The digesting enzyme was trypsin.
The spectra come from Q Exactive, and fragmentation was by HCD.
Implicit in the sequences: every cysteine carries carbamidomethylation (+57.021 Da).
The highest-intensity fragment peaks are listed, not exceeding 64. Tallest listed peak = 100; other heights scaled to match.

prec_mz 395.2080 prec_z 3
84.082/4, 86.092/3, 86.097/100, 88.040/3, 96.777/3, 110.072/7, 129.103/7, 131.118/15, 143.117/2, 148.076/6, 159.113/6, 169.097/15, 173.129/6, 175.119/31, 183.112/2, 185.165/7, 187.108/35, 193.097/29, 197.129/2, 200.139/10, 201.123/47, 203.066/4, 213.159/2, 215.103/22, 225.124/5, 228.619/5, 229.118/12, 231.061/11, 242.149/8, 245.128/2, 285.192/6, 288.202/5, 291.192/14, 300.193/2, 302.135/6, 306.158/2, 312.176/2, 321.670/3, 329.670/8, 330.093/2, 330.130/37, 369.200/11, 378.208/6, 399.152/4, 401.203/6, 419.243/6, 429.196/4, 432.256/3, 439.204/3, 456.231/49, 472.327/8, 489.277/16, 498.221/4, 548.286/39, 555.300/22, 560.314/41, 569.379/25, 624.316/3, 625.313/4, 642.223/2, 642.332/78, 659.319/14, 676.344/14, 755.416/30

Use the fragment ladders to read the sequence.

Precursor: m/z 395.2080; charge: 3+; neutral mass: 1182.602 Da.

For the y series, read from the C-terminus and start from water plus a proton (19.018):
y1 175.119: +156.101 = R
y2 312.176: +137.057 = H
y3 369.200: +57.024 = G
y4 456.231: +87.031 = S
y5 555.300: +99.069 = V
y6 642.332: +87.032 = S
y7 755.416: +113.084 = L/I
MH+ - last y ion: 428.19 = a gap, left open

b series, N-terminal residue first, counted from a proton (1.007):
b2 215.103: +214.096 = possibly D + V (order not shown)
b3 330.130: +115.027 = D
b4 429.196: +99.066 = V

That gives (214.096 Da)DVLSVSGHR; these steps do not settle the rest. L stands for leucine or isoleucine, which have the same mass.

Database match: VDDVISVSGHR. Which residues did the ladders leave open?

The gap of 214.096 is VD, calculated 214.095.
The peptide's calculated mass is 1182.599 Da.

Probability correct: 99%
Fragment annotation:
- 86.097: imm(L/I)
- 88.040: imm(D)
- 110.072: imm(H)
- 173.129: internal IS-CO
- 175.119: y1
- 183.112: internal IS-H2O
- 185.165: internal VI-CO
- 187.108: a2
- 201.123: internal IS
- 203.066: internal DD-CO
- 213.159: internal VI
- 215.103: b2
- 228.619: y4²⁺
- 231.061: internal DD
- 300.193: internal VIS
- 302.135: a3
- 312.176: y2
- 321.670: y6²⁺
- 330.130: b3
- 369.200: y3
- 378.208: y7²⁺
- 401.203: a4
- 429.196: b4
- 439.204: y4-NH3
- 456.231: y4
- 555.300: y5
- 624.316: y6-H2O
- 642.332: y6
- 755.416: y7